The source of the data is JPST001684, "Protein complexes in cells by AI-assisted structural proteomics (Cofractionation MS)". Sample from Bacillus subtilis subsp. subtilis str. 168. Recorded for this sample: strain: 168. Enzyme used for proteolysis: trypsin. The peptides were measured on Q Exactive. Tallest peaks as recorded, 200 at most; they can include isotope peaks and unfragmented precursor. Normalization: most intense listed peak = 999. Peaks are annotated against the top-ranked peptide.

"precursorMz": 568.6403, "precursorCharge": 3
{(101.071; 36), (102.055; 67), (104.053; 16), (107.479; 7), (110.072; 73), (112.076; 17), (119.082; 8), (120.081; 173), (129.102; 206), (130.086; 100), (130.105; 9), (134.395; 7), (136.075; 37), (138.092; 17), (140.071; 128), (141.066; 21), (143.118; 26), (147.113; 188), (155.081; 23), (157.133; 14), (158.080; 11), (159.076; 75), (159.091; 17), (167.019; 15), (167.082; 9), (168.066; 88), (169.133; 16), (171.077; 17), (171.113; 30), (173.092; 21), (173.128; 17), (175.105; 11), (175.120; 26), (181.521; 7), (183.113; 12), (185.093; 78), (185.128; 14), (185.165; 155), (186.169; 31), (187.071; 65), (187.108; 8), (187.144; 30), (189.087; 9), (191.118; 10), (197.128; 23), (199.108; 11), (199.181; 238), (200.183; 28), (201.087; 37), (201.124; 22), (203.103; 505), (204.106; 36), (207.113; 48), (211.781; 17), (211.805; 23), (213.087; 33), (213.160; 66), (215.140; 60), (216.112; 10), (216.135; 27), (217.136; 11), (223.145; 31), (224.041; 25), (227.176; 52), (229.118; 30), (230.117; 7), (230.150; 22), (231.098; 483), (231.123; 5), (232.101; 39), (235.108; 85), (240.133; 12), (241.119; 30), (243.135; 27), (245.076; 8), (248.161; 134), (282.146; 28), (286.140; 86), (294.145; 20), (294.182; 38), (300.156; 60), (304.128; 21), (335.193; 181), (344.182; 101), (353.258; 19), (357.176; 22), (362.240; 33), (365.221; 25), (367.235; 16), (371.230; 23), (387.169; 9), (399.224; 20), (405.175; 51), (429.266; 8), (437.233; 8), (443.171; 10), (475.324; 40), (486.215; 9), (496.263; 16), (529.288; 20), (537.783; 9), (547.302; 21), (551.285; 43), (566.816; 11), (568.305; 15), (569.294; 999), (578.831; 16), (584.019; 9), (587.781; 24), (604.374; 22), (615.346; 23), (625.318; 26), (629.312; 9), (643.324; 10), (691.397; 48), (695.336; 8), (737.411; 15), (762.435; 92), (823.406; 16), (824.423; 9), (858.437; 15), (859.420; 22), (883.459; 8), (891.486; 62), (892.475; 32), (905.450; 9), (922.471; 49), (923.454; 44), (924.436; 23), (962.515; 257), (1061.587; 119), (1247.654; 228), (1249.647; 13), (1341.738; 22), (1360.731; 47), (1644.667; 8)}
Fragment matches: y1 (147.113), y3 (362.240), y4 (475.324), y5 (604.374), y6 (691.397), y7 (762.435), y8 (891.486), y9 (962.515), y10 (1061.587), y11(2+) (566.816), y12 (1247.654), y13 (1360.731), y14(2+) (737.411), b2 (231.098), b3 (344.182), b6 (643.324), y1-H2O (129.102), y1-NH3 (130.086), y8-H2O(2+) (437.233), b2-H2O (213.087), b6-H2O (625.318), a2 (203.103), internal AS-H2O (141.066), internal AV-CO (143.118), internal AS (159.076), internal AV (171.113), internal AE-CO (173.092), internal LS-CO (173.128), internal LS-H2O (183.113), internal N[+0.9840]A (187.071), internal LI-CO (199.181), internal AE (201.087), internal LS (201.124), internal EL-CO (215.140), internal SK (216.135), internal LI (227.176), internal IN[+0.9840] (229.118), internal EL (243.135), internal N[+0.9840]AV (286.140), internal IN[+0.9840]A (300.156), internal N[+0.9840]AVA (357.176), internal IN[+0.9840]AV (399.224), E immonium (102.055), y1-H2O M+1 (130.105), internal LI-CO M+1 (200.183), a2 M+1 (204.106), b2 M+1 (232.101)
Putative peptide: TELIN[+0.9840]AVAEASELSKK (very high, 99%)
PTMs: deamidation on N5
Monoisotopic mass: 1702.8989 Da
Precursor mass error: +0.1 ppm
Share of listed intensity explained: 51%
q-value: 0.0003
Taxon: Bacillus subtilis